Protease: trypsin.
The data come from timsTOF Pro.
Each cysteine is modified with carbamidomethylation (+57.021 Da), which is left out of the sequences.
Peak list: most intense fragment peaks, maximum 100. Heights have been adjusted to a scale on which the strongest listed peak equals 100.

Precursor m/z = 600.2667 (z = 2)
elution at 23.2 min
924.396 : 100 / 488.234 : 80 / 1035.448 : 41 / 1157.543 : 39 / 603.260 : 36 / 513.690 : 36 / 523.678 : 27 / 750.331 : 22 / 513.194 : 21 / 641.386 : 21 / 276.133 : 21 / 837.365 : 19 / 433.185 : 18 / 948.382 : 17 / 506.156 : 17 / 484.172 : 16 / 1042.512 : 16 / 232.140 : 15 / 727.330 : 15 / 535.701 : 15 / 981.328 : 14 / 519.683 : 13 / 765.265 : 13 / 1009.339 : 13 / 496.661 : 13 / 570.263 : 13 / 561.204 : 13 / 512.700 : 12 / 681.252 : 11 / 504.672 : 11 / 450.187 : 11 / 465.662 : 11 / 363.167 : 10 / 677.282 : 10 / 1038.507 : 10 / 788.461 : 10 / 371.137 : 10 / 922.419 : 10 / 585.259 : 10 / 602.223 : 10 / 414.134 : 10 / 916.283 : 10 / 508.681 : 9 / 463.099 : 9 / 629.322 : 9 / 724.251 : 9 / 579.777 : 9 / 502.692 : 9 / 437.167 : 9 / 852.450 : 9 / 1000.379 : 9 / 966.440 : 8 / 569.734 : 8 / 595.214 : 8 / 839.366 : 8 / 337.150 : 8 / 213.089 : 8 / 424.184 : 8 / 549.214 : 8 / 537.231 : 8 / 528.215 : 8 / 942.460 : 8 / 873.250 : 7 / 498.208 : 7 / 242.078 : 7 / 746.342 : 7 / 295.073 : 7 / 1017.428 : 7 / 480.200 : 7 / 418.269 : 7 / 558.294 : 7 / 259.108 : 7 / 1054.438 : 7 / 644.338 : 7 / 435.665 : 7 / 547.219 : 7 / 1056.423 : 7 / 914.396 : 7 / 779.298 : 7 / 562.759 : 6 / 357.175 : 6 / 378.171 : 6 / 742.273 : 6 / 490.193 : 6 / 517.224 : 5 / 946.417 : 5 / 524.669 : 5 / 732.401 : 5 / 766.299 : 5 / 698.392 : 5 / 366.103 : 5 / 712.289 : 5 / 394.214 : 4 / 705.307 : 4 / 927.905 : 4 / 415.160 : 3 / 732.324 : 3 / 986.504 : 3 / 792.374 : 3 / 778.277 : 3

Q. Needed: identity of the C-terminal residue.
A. Lysine, K.

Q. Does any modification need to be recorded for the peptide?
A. No modifications to list.

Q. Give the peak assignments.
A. b2-NH3 = 259.108 | b2 = 276.133 | b3 = 363.167 | internal-SSFD = 437.167 | y4 = 488.234 | y5-H2O = 585.259 | y5 = 603.260 | b6 = 712.289 | y6-H2O = 732.324 | y6 = 750.331 | y7 = 837.365 | y8 = 924.396

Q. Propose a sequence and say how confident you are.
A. FQSSFDPDEK
How sure: 99%

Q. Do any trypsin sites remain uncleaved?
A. No site was missed.

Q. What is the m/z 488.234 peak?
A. m/z 488.234 represents y4, namely the last 4 residues (PDEK), charge 1+.